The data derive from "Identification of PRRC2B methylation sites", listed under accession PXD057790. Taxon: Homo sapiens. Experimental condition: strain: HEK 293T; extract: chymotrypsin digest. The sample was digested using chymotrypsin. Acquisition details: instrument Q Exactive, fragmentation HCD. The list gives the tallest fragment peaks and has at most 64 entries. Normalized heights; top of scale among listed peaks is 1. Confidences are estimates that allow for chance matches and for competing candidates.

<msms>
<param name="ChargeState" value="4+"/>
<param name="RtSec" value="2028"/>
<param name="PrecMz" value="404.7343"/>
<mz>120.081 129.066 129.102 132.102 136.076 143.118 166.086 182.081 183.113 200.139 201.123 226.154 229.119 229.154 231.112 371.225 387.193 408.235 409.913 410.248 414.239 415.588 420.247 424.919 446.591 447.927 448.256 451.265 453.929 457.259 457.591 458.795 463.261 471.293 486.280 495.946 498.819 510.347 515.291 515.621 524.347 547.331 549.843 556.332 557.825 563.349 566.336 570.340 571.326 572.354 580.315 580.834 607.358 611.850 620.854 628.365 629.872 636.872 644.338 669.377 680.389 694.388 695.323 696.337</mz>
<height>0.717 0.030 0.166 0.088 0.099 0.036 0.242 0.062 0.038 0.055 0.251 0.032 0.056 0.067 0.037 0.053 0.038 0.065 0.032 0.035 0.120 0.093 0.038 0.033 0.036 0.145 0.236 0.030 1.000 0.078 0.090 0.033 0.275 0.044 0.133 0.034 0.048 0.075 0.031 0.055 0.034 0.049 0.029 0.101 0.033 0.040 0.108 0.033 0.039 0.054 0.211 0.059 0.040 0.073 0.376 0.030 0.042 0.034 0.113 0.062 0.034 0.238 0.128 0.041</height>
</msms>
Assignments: 132.102 [y1+ +L]; 229.154 [y2+ +P]; 229.119 [b2+ +DL]; 570.340 [b5+ +GRK]; 498.819 [b9++]; 556.332 [b10++ +D]; 371.225 [b10+++]; 620.854 [b11++ +E]; 414.239 [b11+++]; 694.388 [b12++ +F]; 463.261 [b12+++]; 547.331 [b10-H2O++]; 611.850 [b11-H2O++]; 201.123 [a2+]; 120.081 [imm(F)]
Peptide call: DLGRKKAKVDEFPL
Confidence: secure
Modifications: none; Elemental formula: C73H122N20O21; Intensity explained: 37%; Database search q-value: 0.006; Measured neutral mass: 1614.908 Da